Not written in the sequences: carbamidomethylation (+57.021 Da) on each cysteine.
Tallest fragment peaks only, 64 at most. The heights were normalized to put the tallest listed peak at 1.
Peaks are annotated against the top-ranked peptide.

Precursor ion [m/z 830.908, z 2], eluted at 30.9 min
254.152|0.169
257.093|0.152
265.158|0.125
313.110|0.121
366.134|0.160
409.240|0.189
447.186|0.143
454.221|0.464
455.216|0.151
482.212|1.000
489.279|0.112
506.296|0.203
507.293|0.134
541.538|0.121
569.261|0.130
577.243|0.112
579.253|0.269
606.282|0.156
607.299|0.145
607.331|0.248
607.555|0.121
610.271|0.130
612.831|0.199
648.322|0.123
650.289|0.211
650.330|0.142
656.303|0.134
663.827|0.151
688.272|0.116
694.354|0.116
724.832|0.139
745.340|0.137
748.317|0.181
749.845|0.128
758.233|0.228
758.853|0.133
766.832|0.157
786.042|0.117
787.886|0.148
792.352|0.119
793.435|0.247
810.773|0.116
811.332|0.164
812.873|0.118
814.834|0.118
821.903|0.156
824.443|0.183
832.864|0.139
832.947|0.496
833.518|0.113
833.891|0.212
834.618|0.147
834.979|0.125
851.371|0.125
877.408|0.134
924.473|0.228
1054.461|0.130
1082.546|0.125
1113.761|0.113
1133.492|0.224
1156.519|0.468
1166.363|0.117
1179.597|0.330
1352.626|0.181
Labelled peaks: 409.240: y3 +VYK, 506.296: y4 +P, 607.331: y5 +T, 793.435: y7 +SV, 924.473: y8 +M, 1082.546: y10 +AS, 1179.597: y11 +P, 694.354: y13 2+ +AH, 482.212: b4, 579.253: b5 +P, 650.289: b6 +A, 1054.461: b10, 454.221: y8-NH3 2+, 569.261: b11-H2O 2+, 821.903: precursor-H2O 2+
Rank 1: ICAHPASMSVTPVYK
Assignment confidence: confident, 99%
Modifications: only the fixed ones; Theoretical neutral mass: 1659.8113 Da; Matched intensity: 34%; Cleavages seen: 9 of 14; Observed mass: 1659.801 Da; Peptide ends: one end was not made by the enzyme; Order taken from the database: I1-C2, A3-H4, S9-V10, V13-K15

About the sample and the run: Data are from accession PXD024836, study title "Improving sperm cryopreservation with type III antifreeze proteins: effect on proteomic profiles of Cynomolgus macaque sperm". Conditions of this sample: organism: Macaca fascicularis; material: sperm. The protease used was trypsin. Acquisition instrument: timsTOF Pro.